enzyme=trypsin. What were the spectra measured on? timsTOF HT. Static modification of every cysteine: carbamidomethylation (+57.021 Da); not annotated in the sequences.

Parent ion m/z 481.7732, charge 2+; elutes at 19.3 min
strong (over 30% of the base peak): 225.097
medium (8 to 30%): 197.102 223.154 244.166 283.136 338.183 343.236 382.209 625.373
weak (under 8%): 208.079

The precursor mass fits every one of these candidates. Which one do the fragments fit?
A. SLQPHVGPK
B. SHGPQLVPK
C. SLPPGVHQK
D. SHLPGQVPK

Answer: D
Matched fragment ions of the b and y series: 1 for A, 3 for B, 0 for C and 5 for D.

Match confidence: very high, 99%
Peak annotations: 225.097 -> b2; 338.183 -> b3; 244.166 -> y2; 382.209 -> int(PGQV); 625.373 -> y6; 343.236 -> y3; 197.102 -> a2